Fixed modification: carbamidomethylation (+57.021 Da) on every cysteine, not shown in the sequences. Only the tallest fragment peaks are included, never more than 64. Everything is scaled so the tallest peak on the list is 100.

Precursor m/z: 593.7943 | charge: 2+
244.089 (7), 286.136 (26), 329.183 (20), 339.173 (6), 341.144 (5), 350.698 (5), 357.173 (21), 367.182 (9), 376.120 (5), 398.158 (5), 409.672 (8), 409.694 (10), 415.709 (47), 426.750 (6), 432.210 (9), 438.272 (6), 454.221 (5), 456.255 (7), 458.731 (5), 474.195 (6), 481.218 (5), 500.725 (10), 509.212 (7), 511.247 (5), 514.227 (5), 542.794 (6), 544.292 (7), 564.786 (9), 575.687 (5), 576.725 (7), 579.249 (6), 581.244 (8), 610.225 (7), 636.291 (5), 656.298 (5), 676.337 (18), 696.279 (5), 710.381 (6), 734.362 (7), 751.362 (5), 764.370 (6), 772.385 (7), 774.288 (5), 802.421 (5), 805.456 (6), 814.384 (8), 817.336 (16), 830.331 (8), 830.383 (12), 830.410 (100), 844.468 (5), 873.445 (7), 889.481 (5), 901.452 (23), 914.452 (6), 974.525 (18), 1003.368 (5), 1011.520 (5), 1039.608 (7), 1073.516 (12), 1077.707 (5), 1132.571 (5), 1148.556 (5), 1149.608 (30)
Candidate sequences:
- IGDAPGPFDAAR 85%
Formula: C52H79N15O17
Monoisotopic mass: 1185.5778 Da
Intensity explained: 42%
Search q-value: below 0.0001
Order not shown by the fragments: I1-D3, P7-F8, D9-R12
Ions assigned: int(GDA) at 244.089, b3 at 286.136, int(GDAP) at 341.144, b4 at 357.173, y7++ at 367.182, y8++ at 415.709, y4 at 432.210, b5 at 454.221, b6 at 511.247, int(PGPFD) at 514.227, y6 at 676.337, y8 at 830.410, y9 at 901.452

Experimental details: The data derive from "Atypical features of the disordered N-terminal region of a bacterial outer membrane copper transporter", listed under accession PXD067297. Taxonomy: Caulobacter vibrioides NA1000. Recorded for this sample: strain: NA1000; medium: PYE. The proteins underwent trypsin digestion. For these measurements the instrument was timsTOF Pro.